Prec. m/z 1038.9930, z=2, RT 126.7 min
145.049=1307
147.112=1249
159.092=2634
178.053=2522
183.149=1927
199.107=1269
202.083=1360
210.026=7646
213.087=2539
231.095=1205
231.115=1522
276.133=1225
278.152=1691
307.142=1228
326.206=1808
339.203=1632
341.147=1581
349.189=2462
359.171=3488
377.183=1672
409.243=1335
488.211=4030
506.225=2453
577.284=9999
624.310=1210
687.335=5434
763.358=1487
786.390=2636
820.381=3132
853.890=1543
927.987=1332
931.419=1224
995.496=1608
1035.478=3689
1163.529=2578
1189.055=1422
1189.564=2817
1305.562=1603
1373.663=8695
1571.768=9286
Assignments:
* 147.112 = y1
* 278.152 = y2
* 349.189 = y3
* 577.284 = y5
* 763.358 = y6
* 820.381 = y7
* 1035.478 = y9
* 1163.529 = y10
* 1373.663 = y12
* 687.335 = y12²⁺
* 1571.768 = y14
* 786.390 = y14²⁺
* 276.133 = b3
* 377.183 = b4
* 506.225 = b5
* 931.419 = y8-NH3
* 359.171 = b4-H2O
* 488.211 = b5-H2O
* 199.107 = int PT
* 213.087 = int TE-H2O
* 231.095 = int TE
* 339.203 = int PIQ
* 409.243 = int PTPI
* 159.092 = imm(W)
ID: AGFTEPTPIQSQGWPMAMK, firm
Mods: none | Chemical formula: C93H141N23O27S2 | Precursor mass error: -4.5 ppm | Explained intensity: 70% | Bond coverage: 12 of 18 | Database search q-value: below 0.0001 | Source protein: DEAD-box ATP-dependent RNA helicase 20 (RH20, Q9C718) | Taxon: Arabidopsis thaliana | Precursor neutral mass: 2075.971 Da | Order not fixed by the main ion series: A1-F3, P6-T7, P8-I9, S11-Q12, P15-M16

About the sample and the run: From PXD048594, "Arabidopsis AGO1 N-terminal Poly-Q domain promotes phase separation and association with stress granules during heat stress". The sample was taken from Arabidopsis thaliana. The peptides result from digestion with trypsin. Instrument = Q Exactive Plus.